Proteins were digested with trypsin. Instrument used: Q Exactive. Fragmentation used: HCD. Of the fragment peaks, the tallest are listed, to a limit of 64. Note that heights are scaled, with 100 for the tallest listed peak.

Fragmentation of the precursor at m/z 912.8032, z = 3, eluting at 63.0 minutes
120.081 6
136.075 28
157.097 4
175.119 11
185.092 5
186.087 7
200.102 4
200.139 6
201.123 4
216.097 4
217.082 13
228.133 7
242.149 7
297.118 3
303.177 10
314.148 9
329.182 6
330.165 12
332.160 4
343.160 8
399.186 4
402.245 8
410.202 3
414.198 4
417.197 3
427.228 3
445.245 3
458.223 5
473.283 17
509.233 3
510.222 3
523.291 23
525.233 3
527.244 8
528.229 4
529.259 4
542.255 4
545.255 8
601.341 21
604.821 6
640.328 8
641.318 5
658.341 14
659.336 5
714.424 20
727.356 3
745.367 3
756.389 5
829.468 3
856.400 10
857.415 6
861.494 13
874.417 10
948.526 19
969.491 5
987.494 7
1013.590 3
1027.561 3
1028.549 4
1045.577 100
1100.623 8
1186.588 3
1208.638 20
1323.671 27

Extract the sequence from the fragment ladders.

The precursor, m/z 912.8032 with charge state 3+, has neutral mass 2735.388 Da.

Stepping through the y ions from the C-terminus, beginning from water plus a proton (19.018):
y1 175.119: +156.101 = R
y2 303.177: +128.058 = Q
y3 402.245: +99.068 = V
y4 473.283: +71.038 = A
y5 601.341: +128.058 = Q
y6 714.424: +113.083 = L/I
y7 861.494: +147.070 = F
y8 948.526: +87.032 = S
y9 1045.577: +97.051 = P
y10 1208.638: +163.061 = Y
y11 1323.671: +115.033 = D
MH+ minus the last y ion: 1412.72 = an unassigned stretch

b series, reading in from the N-terminus, initial value a proton (1.007):
b2 217.082: +216.075 = a gap consistent with D + T, or E + S
b3 330.165: +113.083 = L/I
b4 417.197: +87.032 = S
b5 545.255: +128.058 = Q
b6 658.341: +113.086 = L/I
b7 745.367: +87.026 = S
b8 874.417: +129.050 = E
b9 987.494: +113.077 = L/I
b11 1186.588: +199.094 = a gap consistent with A + Q

The complement of y 1323.671 lies 227.14 from b 1186.588: a gap consistent with A + R, or L/I + N, or Q + V

That gives <216.075>LSQLSEL<199.094><227.14>DYPSFLQAVQR; these steps do not settle the rest. Read L as L or I.

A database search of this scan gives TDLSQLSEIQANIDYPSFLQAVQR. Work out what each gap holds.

TD accounts for the 216.075 gap (calc. 216.075).
QA accounts for the 199.094 gap (calc. 199.096).
NI accounts for the 227.14 gap (calc. 227.127).
The whole peptide comes to 2735.377 Da, against 2735.388 measured.

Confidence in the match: 99%
What each peak is: y9+ 1045.577; Y immonium 136.075; y11+ 1323.671; y9++ 523.291; y5+ 601.341; y6+ 714.424; y10+ 1208.638; y8+ 948.526; y4+ 473.283; b6+ 658.341; b2+ 217.082; y7+ 861.494; b3+ 330.165; y1+ 175.119; y2+ 303.177; b8+ 874.417; b8-H2O+ 856.400; internal QAN 314.148; y3+ 402.245; b5-H2O+ 527.244; b6-H2O+ 640.328; internal NID 343.160; b5+ 545.255; internal QL 242.149; b9+ 987.494; internal NI 228.133; internal AN 186.087; y10++ 604.821; internal LSQ 329.182; F immonium 120.081; internal NI-CO 200.139; internal PS 185.092; internal QLSE 458.223; b6-NH3+ 641.318; b9-H2O+ 969.491; internal SQ 216.097; b5-NH3+ 528.229; internal PSF 332.160; y9-NH3+ 1028.549; internal ANID 414.198; b4-H2O+ 399.186; internal PS-CO 157.097; internal LS 201.123; internal QA 200.102; internal IQAN 427.228; y9-H2O+ 1027.561; b7-H2O+ 727.356; b11+ 1186.588; b4+ 417.197; b7+ 745.367; internal PSFL 445.245